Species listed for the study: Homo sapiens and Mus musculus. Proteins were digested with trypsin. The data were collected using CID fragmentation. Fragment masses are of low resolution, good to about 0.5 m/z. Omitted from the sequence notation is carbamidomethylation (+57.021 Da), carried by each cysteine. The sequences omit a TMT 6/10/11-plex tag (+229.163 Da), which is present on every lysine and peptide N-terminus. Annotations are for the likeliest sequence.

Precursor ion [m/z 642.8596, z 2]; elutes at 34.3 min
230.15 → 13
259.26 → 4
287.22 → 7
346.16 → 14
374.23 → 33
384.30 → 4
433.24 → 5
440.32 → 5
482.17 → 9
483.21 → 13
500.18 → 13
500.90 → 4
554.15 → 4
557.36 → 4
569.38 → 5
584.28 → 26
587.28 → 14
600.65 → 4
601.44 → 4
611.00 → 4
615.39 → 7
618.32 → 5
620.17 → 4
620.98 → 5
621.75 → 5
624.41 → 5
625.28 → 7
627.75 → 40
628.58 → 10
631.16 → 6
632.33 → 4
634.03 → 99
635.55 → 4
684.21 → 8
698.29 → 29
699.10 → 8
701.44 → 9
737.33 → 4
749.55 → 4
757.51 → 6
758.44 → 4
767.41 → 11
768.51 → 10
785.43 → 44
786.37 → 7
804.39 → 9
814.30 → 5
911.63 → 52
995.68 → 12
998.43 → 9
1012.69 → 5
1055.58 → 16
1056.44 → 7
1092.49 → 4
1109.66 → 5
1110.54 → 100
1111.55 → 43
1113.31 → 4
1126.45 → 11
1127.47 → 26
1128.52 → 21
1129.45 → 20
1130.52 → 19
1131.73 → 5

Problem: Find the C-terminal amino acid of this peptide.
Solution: The residue is arginine (R).

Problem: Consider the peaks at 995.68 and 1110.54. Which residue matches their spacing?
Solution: Between the peaks lies a gap of 114.86, matching aspartate (D), for which the residue mass is 115.03.

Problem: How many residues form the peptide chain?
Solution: 10 residues long.

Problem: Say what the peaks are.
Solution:
y4 500.18
y5 +S 587.28
y6 +N 701.44
y7 +L 814.30
y8 +P 911.63
y9 +S 998.43
b1 +G 287.22
b2 +S 374.23
b4 +PL 584.28
b5 +N 698.29
b6 +S 785.43
b8 +PL 995.68
b9 +D 1110.54
y4-H2O 482.17
y4-NH3 483.21
y5-H2O 569.38
y6-NH3 684.21
b6-H2O 767.41
b9-H2O 1092.49
a1 259.26
a2 346.16
precursor-H2O 2+ 634.03
b5 isotope 699.10
b6 isotope 786.37
b9 isotope 1111.55

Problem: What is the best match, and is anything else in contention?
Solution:
1) GSPLNSPLDR - 0.99

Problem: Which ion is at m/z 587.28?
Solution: Ion: y5. m/z: 587.28. Corresponds to the last 5 residues (SPLDR), charge 1+.

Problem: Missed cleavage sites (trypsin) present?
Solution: Zero.

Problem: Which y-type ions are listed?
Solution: y4, y5, y6, y7, y8 and y9.

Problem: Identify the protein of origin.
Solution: Protein phosphatase 1 regulatory subunit 29 (ELFN2, Q5R3F8, Homo sapiens), residues 667 to 676; the same sequence is also encoded elsewhere (other genes: 1).